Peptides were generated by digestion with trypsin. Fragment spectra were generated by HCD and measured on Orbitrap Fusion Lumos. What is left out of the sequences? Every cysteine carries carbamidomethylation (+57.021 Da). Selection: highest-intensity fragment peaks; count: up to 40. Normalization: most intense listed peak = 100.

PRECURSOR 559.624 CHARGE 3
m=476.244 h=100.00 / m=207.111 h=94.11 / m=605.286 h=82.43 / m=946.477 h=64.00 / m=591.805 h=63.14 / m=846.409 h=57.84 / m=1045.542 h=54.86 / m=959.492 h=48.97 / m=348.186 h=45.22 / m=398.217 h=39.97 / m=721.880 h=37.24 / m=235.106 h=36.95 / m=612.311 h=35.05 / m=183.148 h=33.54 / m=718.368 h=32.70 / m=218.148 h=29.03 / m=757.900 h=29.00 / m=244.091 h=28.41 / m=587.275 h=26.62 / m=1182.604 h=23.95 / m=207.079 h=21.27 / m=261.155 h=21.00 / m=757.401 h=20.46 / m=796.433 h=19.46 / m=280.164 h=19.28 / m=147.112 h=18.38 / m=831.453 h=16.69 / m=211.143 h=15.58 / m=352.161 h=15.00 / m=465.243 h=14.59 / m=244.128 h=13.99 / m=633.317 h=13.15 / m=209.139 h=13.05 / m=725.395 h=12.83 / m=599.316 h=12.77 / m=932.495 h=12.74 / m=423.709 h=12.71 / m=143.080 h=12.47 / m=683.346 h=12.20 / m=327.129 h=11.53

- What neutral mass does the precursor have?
  1675.850 Da, calculated as (m/z − 1.00728) × 3.

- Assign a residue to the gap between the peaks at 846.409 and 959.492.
  Taking the difference yields 113.083, in agreement with leucine or isoleucine (L/I), residue mass 113.084.

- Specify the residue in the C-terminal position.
  Lysine [K].

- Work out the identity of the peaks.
  147.112 y1, 261.155 y2, 348.186 y3, 476.244 y5, 605.286 y6, 718.368 y7, 831.453 y8, 946.477 y9, 1045.542 y10, 1182.604 y11, 591.805 y11²⁺, 721.880 y13²⁺, 757.401 y14²⁺, 235.106 b2, 846.409 b7, 423.709 b7²⁺, 959.492 b8, 244.128 y2-NH3, 587.275 y6-H2O, 207.111 a2, 352.161 internal HVD, 398.217 internal FIH, 465.243 internal IHVD, 757.900 y14²⁺ iso1

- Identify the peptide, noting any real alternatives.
  YAFIHVDLLEGASNK (confidence 0.99)

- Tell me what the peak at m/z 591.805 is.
  m/z: 591.805 | Ion: y11²⁺ | Description: the last 11 residues (HVDLLEGASNK), charge 2+

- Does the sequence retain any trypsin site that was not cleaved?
  None were missed.